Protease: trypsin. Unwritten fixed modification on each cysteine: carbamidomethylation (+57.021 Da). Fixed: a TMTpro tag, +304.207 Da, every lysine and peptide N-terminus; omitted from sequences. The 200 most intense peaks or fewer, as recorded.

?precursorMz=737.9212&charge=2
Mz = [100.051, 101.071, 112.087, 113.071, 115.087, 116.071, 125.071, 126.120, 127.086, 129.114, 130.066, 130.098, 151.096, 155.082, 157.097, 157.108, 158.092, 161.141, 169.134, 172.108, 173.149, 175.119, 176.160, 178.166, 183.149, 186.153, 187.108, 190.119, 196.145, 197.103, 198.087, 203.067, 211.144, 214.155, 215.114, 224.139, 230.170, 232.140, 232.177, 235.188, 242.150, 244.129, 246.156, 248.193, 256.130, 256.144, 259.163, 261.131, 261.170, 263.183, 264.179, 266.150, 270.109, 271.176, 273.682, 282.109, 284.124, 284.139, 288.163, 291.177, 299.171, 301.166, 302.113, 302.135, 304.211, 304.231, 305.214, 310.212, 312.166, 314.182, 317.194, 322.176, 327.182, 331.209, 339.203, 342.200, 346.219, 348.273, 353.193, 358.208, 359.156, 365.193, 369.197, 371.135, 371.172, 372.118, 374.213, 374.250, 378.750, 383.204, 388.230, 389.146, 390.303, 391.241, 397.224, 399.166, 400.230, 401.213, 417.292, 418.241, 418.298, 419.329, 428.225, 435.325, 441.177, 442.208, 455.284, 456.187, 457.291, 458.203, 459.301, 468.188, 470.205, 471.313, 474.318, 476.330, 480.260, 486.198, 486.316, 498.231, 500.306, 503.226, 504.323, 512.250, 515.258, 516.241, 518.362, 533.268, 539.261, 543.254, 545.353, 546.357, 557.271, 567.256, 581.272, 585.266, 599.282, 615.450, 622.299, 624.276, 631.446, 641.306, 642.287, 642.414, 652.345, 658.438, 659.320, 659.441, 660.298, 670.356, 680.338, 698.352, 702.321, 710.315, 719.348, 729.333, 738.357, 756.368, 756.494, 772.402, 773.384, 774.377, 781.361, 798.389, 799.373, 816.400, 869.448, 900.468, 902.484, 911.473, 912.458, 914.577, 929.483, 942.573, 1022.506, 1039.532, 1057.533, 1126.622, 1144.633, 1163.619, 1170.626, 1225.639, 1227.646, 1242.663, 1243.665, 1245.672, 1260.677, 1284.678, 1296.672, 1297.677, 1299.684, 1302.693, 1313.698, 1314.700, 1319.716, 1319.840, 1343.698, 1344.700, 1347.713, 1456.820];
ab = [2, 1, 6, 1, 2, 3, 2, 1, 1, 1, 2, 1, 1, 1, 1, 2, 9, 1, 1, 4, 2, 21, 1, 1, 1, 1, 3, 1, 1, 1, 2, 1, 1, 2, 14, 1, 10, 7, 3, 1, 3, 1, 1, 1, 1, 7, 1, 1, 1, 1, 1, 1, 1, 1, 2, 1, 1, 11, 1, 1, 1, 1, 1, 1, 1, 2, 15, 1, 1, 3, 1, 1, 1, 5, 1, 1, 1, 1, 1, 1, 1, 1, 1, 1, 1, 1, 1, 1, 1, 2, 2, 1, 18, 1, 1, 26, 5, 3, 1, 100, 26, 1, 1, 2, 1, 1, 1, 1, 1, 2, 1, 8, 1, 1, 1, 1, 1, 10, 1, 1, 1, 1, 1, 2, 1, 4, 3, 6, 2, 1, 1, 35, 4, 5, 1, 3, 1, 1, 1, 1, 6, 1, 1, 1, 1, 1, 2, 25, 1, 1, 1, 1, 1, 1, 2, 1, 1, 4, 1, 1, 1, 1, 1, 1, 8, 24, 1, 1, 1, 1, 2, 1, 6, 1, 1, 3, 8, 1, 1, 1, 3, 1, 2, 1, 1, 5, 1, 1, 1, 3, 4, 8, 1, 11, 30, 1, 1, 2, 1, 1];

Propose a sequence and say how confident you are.
- IQLPWDSVGR 99%

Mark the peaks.
175.119 is y(1) | 232.140 is y(2) | 331.209 is y(3) | 418.241 is y(4) | 533.268 is y(5) | 719.348 is y(6) | 816.400 is y(7) | 929.483 is y(8) | 1057.533 is y(9) | 418.298 is b(1) | 546.357 is b(2) | 659.441 is b(3) | 756.494 is b(4) | 942.573 is b(5) | 1144.633 is b(7) | 157.108 is y(1)-H2O | 158.092 is y(1)-NH3 | 215.114 is y(2)-NH3 | 314.182 is y(3)-NH3 | 400.230 is y(4)-H2O | 401.213 is y(4)-NH3 | 515.258 is y(5)-H2O | 516.241 is y(5)-NH3 | 702.321 is y(6)-NH3 | 798.389 is y(7)-H2O | 799.373 is y(7)-NH3 | 911.473 is y(8)-H2O | 912.458 is y(8)-NH3 | 1039.532 is y(9)-H2O | 642.414 is b(3)-NH3 | 1126.622 is b(7)-H2O | 390.303 is a(1) | 518.362 is a(2) | 631.446 is a(3) | 914.577 is a(5) | 157.097 is internal VG | 183.149 is internal LP-CO | 187.108 is internal SV | 203.067 is internal DS | 211.144 is internal LP | 214.155 is internal QL-CO | 242.150 is internal QL | 244.129 is internal SVG | 256.144 is internal PW-CO | 284.124 is internal DSV-H2O | 284.139 is internal PW | 302.113 is internal WD | 302.135 is internal DSV | 339.203 is internal QLP | 359.156 is internal DSVG | 371.135 is internal WDS-H2O | 389.146 is internal WDS | 397.224 is internal LPW | 399.166 is internal PWD | 486.198 is internal PWDS | 512.250 is internal LPWD | 585.266 is internal PWDSV | 642.287 is internal PWDSVG | 101.071 is Imm-Q | 112.087 is Imm-R-NH3 | 129.114 is Imm-R | 305.214 is tag ion | 126.120 is reporter

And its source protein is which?
Hydroxymethylglutaryl-CoA synthase, mitochondrial (HMGCS2, P54868), residues 117 to 126.